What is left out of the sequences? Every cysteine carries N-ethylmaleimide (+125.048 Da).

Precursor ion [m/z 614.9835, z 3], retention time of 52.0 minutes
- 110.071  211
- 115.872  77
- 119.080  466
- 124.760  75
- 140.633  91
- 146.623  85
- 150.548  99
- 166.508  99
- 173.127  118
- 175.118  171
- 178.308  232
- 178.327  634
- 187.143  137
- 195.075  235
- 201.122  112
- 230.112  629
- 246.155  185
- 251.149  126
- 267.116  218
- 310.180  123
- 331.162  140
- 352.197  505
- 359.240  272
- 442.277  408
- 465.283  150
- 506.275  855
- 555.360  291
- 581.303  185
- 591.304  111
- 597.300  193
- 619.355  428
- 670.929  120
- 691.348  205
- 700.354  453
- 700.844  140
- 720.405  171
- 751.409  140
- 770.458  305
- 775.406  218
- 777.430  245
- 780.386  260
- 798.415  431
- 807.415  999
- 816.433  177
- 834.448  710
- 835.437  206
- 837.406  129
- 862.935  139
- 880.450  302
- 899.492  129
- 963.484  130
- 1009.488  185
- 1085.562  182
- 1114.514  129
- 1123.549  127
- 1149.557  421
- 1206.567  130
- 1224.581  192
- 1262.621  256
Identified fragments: 175.118 y1 +R, 246.155 y2 +A, 359.240 y3 +I, 506.275 y4 +M(+15.99), 619.355 y5 +I, 310.180 y5^2, 720.405 y6 +T, 777.430 y7 +G, 834.448 y8 +G, 963.484 y9 +E, 1149.557 y11 +GE, 1262.621 y12 +L, 700.354 y13^2 +H, 807.415 y15^2 +TL, 230.112 b2 +TQ, 331.162 b3 +T, 581.303 b5 +LH, 751.409 b7 +LG, 880.450 b8 +E, 1009.488 b9 +E, 1123.549 b11 +GG, 1224.581 b12 +T, 442.277 y4-CH4SO, 555.360 y5-CH4SO, 352.197 y6-NH3^2, 816.433 y8-H2O, 899.492 y9-CH4SO, 1085.562 y11-CH4SO, 691.348 y13-H2O^2, 798.415 y15-H2O^2, 862.935 y16-NH3^2, 1206.567 b12-H2O, 251.149 internal LH, 465.283 internal TLHL, 110.071 imm(H)
Suggested sequence: TQTLHLGEEGGTIM(+15.99)IAR
Reliability: 0.99
Modifications: oxidation on M14
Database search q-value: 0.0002
Order not fixed by the main ion series: T1-Q2

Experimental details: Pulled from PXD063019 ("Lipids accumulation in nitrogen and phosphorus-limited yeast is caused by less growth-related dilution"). The study covers Yarrowia lipolytica and Rhodotorula toruloides. Recorded for this sample: strain: IFO0880; material: cells; method: label-free data-dependent acquisition, Orbitrap Fusion Lumos. Cleaved with trypsin. Peptides were fragmented with HCD.